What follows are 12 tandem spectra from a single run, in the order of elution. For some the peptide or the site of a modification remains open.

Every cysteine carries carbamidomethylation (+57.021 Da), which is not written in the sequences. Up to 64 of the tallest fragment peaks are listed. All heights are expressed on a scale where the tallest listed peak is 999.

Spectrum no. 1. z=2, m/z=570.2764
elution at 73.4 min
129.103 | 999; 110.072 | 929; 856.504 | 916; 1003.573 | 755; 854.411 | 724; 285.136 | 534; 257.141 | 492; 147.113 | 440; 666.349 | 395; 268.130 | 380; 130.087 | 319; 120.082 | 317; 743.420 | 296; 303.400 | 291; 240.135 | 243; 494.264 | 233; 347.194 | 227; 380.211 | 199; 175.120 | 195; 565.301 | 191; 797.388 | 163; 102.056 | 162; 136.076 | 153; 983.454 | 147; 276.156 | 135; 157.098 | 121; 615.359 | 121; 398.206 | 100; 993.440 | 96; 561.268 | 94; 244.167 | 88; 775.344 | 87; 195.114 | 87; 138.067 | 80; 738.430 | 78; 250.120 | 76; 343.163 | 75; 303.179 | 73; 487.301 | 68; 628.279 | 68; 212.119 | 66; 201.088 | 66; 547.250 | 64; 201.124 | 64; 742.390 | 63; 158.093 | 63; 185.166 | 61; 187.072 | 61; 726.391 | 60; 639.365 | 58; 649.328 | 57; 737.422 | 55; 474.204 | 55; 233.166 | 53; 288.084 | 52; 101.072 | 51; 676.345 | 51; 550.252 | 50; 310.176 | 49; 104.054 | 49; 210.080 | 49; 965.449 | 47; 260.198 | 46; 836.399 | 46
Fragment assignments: 102.056 [immonium E], 104.054 [immonium M], 120.082 [immonium F], 129.103 [a1], 130.087 [y1-NH3], 147.113 [y1], 157.098 [b1], 187.072 [internal EG], 201.088 [internal AE], 268.130 [b2-H2O], 276.156 [y2], 343.163 [b3], 347.194 [y3], 474.204 [b4], 494.264 [y4], 561.268 [precursor-H2O++], 565.301 [y5], 628.279 [b6-H2O], 649.328 [y6-NH3], 666.349 [y6], 775.344 [b7-H2O], 797.388 [y7], 836.399 [y8-H2O], 854.411 [y8], 965.449 [y9-H2O], 983.454 [y9], 993.440 [b9]
Rank 1: (fo)-KEGMTAFAEK - 90%
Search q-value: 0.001

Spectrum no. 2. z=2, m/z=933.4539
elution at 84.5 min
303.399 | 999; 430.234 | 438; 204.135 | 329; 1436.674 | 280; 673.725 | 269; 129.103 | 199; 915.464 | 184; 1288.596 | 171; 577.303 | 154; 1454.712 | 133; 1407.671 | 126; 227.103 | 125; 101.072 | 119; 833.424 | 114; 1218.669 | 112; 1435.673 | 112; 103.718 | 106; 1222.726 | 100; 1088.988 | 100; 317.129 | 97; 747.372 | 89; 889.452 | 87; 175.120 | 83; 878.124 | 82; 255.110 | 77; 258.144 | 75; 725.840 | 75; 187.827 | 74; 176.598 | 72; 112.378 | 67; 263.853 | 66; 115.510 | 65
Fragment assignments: 129.103 [y1-H2O], 204.135 [y2], 430.234 [y4], 577.303 [y5], 833.424 [b7], 1288.596 [b10], 1407.671 [a11], 1435.673 [b11], 1436.674 [b11 13C]
Rank 1: ERLPHAEYYEFPEGK via the M+1 peak - 90%
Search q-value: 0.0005

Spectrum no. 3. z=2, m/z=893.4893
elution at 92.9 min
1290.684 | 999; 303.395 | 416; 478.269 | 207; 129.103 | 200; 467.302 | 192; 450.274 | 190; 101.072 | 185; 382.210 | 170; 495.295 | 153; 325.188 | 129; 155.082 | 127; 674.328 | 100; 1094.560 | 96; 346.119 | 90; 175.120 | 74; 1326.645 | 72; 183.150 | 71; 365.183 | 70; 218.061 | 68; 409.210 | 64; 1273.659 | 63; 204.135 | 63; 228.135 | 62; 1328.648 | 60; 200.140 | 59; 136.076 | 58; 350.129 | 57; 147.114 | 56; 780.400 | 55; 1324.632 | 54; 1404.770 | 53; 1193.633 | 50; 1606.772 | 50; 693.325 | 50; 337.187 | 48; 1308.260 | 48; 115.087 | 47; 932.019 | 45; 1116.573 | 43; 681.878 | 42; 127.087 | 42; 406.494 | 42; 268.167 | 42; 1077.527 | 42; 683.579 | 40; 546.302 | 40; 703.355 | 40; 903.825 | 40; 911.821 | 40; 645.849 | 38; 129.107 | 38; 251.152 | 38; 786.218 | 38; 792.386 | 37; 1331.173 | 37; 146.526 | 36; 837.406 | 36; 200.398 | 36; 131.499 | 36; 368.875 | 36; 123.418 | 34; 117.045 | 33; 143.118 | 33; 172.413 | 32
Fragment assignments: 101.072 [immonium Q], 127.087 [a2], 136.076 [immonium Y], 155.082 [b2], 175.120 [y1], 200.140 [internal LN-CO], 228.135 [internal LN], 268.167 [b3], 325.188 [internal PLN], 365.183 [b4-NH3], 382.210 [b4], 467.302 [a5], 478.269 [b5-NH3], 495.295 [b5], 546.302 [y4], 645.849 [y11++], 780.400 [y6], 1077.527 [y9-NH3], 1094.560 [y9], 1193.633 [y10], 1273.659 [y11-NH3], 1290.684 [y11]
Rank 1: GPLNIPVSQVAYNKER via the M+1 peak - 99%
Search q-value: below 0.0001

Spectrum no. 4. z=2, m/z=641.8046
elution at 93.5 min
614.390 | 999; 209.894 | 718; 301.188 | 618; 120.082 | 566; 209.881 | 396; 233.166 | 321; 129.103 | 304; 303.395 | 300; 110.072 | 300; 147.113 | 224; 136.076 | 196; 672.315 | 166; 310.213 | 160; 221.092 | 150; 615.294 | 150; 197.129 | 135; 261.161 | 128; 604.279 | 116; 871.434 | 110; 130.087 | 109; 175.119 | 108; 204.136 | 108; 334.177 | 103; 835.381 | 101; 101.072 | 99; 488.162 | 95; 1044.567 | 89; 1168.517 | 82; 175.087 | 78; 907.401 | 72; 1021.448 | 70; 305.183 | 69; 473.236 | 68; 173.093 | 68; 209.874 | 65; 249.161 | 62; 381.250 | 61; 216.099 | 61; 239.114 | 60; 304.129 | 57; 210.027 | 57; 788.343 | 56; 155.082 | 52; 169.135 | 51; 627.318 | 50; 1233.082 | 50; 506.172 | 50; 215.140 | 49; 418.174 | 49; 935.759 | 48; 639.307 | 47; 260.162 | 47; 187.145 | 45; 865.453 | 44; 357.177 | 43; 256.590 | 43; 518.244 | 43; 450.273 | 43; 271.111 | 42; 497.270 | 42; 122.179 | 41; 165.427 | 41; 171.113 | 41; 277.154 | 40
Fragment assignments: 120.082 [immonium F], 129.103 [y1-H2O], 130.087 [y1-NH3], 147.113 [y1], 204.136 [y2], 233.166 [a2], 261.161 [b2], 301.188 [y3], 418.174 [internal NTW(ox)], 473.236 [y5], 506.172 [internal W(ox)MGD], 604.279 [y6], 788.343 [y7-H2O], 907.401 [y8], 1021.448 [y9], 1168.517 [y10]
Rank 1: IFNTW(ox)MGDPGK via the M+1 peak - 80%; else IFNTWM(ox)GDPGK via the M+1 peak - 15%
Positional isomers that this scan does not fully resolve.

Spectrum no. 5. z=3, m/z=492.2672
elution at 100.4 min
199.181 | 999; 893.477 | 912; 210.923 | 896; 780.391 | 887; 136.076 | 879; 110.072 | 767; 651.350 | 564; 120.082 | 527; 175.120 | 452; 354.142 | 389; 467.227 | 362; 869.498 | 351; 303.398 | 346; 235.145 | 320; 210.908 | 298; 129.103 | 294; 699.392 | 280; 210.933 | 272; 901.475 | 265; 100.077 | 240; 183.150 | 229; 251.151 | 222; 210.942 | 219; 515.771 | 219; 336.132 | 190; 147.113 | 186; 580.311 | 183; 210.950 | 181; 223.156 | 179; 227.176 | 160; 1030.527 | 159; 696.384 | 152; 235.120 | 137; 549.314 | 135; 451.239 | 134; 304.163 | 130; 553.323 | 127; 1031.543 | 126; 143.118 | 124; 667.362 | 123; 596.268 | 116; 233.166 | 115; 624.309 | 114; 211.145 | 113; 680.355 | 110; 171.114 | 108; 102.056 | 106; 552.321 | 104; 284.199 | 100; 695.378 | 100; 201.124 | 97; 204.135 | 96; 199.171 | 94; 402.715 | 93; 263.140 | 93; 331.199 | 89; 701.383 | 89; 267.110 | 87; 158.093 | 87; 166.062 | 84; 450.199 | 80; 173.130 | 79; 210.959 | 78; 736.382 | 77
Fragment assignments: 102.056 [immonium E], 110.072 [immonium H], 136.076 [immonium Y], 158.093 [y1-NH3], 173.130 [internal LS-CO], 175.120 [y1], 199.181 [a2], 201.124 [internal LS], 223.156 [internal HL-CO], 227.176 [b2], 251.151 [internal HL], 267.110 [internal EH], 304.163 [y2], 336.132 [internal SEH-H2O], 354.142 [internal SEH], 402.715 [b7-H2O++], 450.199 [y3-NH3], 467.227 [y3], 515.771 [y8++], 580.311 [b5], 651.350 [y5], 680.355 [y11++], 780.391 [y6], 893.477 [b8], 1030.527 [y8]
Rank 1: LLSEHLEALYER via the M+2 peak - 99%
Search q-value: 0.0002

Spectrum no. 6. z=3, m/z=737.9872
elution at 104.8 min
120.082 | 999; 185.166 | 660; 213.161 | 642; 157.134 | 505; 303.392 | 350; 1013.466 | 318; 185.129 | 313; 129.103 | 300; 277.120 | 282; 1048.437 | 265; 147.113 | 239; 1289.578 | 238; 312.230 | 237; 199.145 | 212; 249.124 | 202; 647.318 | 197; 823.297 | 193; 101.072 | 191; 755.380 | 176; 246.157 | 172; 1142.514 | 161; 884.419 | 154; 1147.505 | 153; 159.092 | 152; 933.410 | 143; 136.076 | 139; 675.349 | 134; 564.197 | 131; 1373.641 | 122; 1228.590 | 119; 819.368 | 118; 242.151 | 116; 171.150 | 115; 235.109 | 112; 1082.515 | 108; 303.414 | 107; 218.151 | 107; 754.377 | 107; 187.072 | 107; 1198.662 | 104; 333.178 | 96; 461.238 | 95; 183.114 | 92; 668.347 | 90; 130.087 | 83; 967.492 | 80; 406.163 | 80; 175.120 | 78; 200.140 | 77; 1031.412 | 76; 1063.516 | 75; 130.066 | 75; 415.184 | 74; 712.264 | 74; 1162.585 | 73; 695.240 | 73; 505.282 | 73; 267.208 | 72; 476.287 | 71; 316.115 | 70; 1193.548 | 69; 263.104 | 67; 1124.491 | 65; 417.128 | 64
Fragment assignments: 101.072 [immonium Q], 120.082 [immonium F], 129.103 [y1-H2O], 130.087 [y1-NH3], 147.113 [y1], 159.092 [immonium W], 200.140 [y2-H2O], 218.151 [y2], 235.109 [a2], 263.104 [b2], 333.178 [y3], 417.128 [internal DGED], 461.238 [y4], 564.197 [b5], 647.318 [y5], 695.240 [b6], 819.368 [y7], 823.297 [b7], 933.410 [y8], 1031.412 [y9-NH3], 1048.437 [y9], 1147.505 [y10]
Rank 1: FDGEDMQIQVDNGDWQDAK via the M+1 peak - 99%
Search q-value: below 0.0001

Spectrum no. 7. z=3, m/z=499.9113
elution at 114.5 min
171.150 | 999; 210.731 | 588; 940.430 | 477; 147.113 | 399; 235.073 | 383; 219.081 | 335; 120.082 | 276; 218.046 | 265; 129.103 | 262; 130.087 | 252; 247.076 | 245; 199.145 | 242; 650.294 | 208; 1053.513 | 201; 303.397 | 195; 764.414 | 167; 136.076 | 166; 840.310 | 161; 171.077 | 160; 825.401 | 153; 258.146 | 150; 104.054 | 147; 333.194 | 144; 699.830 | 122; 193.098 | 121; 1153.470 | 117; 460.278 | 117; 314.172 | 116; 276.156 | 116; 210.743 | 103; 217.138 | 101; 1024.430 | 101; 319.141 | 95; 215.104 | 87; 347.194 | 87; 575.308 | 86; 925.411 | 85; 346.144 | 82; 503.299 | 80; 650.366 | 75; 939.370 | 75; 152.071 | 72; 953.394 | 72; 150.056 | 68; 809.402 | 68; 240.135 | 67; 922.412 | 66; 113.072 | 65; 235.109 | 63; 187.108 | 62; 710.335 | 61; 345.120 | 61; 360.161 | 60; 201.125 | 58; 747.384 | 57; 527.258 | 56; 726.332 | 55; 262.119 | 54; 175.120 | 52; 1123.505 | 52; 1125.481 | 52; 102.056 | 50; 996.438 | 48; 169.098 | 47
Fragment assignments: 102.056 [immonium E], 104.054 [immonium M], 129.103 [y1-H2O], 130.087 [y1-NH3], 147.113 [y1], 171.150 [a2], 187.108 [internal VD-CO], 199.145 [b2], 215.104 [internal VD], 219.081 [internal DM-CO], 247.076 [internal DM], 258.146 [y2-H2O], 276.156 [y2], 314.172 [b3], 346.144 [internal VDM], 347.194 [y3], 360.161 [internal DMI], 460.278 [y4], 527.258 [y9++], 575.308 [y5], 650.294 [y11++], 699.830 [y12++], 726.332 [y6], 825.401 [y7], 922.412 [y8-H2O], 940.430 [y8], 1053.513 [y9]
Rank 1: VVDMIDVEDIAEK with a sodium ion in place of a proton (+21.982 Da); the site is not settled - 90%

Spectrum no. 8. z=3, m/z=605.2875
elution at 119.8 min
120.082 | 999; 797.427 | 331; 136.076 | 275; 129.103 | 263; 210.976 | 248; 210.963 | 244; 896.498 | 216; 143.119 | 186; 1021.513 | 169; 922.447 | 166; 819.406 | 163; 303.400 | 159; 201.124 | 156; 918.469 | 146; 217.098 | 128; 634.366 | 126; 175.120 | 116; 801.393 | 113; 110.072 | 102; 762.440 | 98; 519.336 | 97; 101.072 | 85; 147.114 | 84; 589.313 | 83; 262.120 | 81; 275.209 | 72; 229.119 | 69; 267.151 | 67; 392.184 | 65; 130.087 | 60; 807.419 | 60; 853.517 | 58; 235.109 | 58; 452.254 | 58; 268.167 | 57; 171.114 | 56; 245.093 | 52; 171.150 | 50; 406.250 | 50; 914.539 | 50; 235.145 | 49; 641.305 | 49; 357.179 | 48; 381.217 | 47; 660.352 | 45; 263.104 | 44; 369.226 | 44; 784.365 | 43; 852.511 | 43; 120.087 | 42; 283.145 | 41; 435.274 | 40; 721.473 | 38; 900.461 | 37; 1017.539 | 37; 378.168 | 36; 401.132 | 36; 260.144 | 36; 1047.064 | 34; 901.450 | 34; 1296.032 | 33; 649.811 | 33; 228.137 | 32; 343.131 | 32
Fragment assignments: 110.072 [immonium H], 120.082 [immonium F], 129.103 [y1-H2O], 130.087 [y1-NH3], 147.114 [y1], 245.093 [b2-NH3], 262.120 [b2], 381.217 [y3], 452.254 [y4], 589.313 [y5], 660.352 [y6], 807.419 [y7], 922.447 [y8], 1021.513 [y9]
Rank 1: FNTDDSIVDFAHASFK - 99%
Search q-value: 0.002; Termini: one end was not made by the enzyme

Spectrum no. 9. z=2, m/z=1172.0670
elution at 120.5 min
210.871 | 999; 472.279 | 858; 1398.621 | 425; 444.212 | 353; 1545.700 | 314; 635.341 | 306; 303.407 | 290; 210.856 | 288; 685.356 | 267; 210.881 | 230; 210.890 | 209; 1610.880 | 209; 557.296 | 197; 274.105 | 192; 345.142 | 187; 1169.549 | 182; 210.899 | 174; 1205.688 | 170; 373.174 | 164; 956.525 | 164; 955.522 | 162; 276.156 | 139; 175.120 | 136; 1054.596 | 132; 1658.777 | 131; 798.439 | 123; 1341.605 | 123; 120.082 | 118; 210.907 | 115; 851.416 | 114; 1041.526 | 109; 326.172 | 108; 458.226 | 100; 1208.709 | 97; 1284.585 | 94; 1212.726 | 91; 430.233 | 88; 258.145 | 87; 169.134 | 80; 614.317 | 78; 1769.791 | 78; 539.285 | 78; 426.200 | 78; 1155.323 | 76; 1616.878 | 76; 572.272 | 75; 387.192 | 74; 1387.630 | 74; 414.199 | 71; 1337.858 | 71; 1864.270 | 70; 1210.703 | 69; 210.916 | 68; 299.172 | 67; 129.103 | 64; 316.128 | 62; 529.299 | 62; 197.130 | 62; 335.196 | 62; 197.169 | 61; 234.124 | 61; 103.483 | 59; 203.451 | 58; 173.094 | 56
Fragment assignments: 120.082 [immonium F], 129.103 [y1-H2O], 258.145 [y2-H2O], 274.105 [internal ASD], 276.156 [y2], 299.172 [internal AVQ], 326.172 [internal PVE], 345.142 [internal ASDA], 373.174 [internal SDAV], 387.192 [b4], 414.199 [internal DAVQ], 430.233 [a5], 458.226 [b5], 472.279 [y4], 529.299 [a6], 539.285 [b6-H2O], 557.296 [b6], 635.341 [y5], 685.356 [b7], 798.439 [b8], 851.416 [y7], 1041.526 [b11-H2O], 1169.549 [y10], 1284.585 [y11], 1341.605 [y12], 1398.621 [y13], 1545.700 [y14], 1658.777 [y15], 1769.791 [y16-NH3]
Rank 1: IASDAVQIFGGN(deam)GFNSEYPVEK - 98%
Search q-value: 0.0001

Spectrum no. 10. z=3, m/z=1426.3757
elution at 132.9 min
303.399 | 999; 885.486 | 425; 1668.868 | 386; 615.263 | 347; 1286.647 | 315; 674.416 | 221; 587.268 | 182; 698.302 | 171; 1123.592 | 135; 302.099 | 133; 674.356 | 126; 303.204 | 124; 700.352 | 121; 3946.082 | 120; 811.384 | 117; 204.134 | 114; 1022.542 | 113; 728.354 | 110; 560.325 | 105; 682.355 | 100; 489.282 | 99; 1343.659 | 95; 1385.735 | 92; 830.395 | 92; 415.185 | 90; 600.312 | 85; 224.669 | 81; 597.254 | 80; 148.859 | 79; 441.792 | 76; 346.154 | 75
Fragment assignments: 204.134 [y2], 302.099 [internal DEG], 303.204 [y3], 415.185 [internal DEGL], 489.282 [y4], 560.325 [y5], 587.268 [a6], 597.254 [b6-H2O], 615.263 [b6], 682.355 [internal PEVAWV], 700.352 [a7], 728.354 [b7], 811.384 [b8-H2O], 885.486 [y8], 1022.542 [y9], 1123.592 [y10], 1286.647 [y11], 1385.735 [y12], 1668.868 [y15]
Rank 1: AEDEGLITIEGINGGHVHIDYNCVPSVVYTHPEVAWVGK via the M+2 peak - 70%; else AEDEGLITIEGIN(deam)GGHVHIDYNCVPSVVYTHPEVAWVGK via the M+1 peak - 15%
Either deamidation, or the instrument picked a heavier isotope.

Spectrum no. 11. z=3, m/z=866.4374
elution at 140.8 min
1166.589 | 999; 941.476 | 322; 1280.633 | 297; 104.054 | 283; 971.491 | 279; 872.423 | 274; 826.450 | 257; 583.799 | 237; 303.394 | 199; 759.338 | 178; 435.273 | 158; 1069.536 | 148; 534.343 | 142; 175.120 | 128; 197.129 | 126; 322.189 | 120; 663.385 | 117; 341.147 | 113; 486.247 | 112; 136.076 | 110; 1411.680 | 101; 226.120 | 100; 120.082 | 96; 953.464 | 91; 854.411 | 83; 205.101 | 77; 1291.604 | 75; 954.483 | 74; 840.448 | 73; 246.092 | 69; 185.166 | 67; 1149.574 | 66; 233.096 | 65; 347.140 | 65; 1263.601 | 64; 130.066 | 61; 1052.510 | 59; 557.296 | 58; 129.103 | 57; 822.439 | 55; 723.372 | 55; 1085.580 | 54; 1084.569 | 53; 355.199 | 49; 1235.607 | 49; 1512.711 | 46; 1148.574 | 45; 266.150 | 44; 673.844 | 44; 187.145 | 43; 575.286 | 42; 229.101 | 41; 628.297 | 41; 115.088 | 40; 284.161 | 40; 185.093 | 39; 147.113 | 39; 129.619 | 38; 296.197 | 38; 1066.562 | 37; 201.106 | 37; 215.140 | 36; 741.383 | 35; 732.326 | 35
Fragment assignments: 104.054 [immonium M], 120.082 [immonium F], 136.076 [immonium Y], 175.120 [y1], 185.093 [internal PS], 187.145 [internal LT-CO], 197.129 [internal LT-H2O], 201.106 [a2], 205.101 [internal TM-CO], 215.140 [internal LT], 226.120 [internal PQ], 229.101 [b2], 233.096 [internal TM], 246.092 [internal MN], 266.150 [internal PSV-H2O], 284.161 [internal PSV], 322.189 [y2], 341.147 [internal PQD], 347.140 [internal TMN], 355.199 [internal PSVA], 435.273 [y3], 534.343 [y4], 575.286 [y9-NH3++], 583.799 [y9++], 663.385 [y5], 732.326 [internal PQDYEV], 759.338 [b8], 826.450 [y6], 854.411 [b9-H2O], 872.423 [b9], 941.476 [y7], 971.491 [b10], 1052.510 [y8-NH3], 1066.562 [b11-H2O], 1069.536 [y8], 1084.569 [b11], 1085.580 [b11 13C], 1148.574 [y9-H2O], 1149.574 [y9-H2O 13C], 1166.589 [y9], 1263.601 [y10-NH3], 1280.633 [y10], 1411.680 [y11], 1512.711 [y12]
Rank 1: MPSVAGTDLVLTMNPQDYEVIFR via the M+1 peak - 99%
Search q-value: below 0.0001

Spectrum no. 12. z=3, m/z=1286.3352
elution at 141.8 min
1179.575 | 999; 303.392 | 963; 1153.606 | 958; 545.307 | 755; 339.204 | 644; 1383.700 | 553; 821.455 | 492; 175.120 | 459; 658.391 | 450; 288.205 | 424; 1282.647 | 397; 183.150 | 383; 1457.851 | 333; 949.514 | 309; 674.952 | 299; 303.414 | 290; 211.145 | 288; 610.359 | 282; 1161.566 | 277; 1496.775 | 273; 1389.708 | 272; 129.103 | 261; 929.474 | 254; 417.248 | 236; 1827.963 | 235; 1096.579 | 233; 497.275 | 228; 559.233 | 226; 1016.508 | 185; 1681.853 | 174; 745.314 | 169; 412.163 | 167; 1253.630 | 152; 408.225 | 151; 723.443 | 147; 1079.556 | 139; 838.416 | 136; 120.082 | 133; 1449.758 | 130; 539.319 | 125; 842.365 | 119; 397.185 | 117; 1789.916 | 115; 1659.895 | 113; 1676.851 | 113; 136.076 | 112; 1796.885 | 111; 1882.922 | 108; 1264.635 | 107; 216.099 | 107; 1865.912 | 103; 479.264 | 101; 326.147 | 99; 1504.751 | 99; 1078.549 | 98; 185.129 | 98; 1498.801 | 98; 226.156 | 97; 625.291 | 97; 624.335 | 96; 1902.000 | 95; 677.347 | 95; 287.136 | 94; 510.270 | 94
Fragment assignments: 120.082 [immonium F], 136.076 [immonium Y], 175.120 [y1], 183.150 [internal PL-CO], 185.129 [internal LA], 211.145 [internal PL], 216.099 [internal QS], 226.156 [b2], 287.136 [internal QSA], 288.205 [y2], 339.204 [internal PIQ], 417.248 [y3], 497.275 [internal PIQSA], 539.319 [b5], 545.307 [y4], 610.359 [internal PIQSAI], 658.391 [y5], 821.455 [y6], 838.416 [b15++], 929.474 [b8], 949.514 [y7], 1016.508 [b9], 1079.556 [y8-NH3], 1096.579 [y8], 1153.606 [y9], 1161.566 [b10-H2O], 1179.575 [b10], 1264.635 [y10-H2O], 1282.647 [y10], 1383.700 [y11], 1389.708 [b12], 1496.775 [y12], 1681.853 [y14], 1865.912 [y16-NH3], 1882.922 [y16], 1902.000 [b17]
Rank 1: KPLAEENFSYPIQSAIIASNGQLTEGFQYIQELR via the M+2 peak - 75%; else KPLAEENFSYPIQSAIIASN(deam)GQLTEGFQYIQELR via the M+1 peak - 25%
Either deamidation, or the instrument picked a heavier isotope.

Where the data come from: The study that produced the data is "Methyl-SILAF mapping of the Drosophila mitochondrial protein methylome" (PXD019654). Sample: Drosophila melanogaster. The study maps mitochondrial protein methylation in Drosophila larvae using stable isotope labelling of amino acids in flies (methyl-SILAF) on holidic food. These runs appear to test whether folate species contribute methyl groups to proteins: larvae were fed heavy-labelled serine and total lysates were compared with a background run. Larvae grown on holidic food with light or isotope-labelled serine; total larval proteins reduced, alkylated, trypsin-digested, desalted on C18; LC-MS/MS on Q Exactive HF. enzyme=trypsin. Fragmentation used: HCD.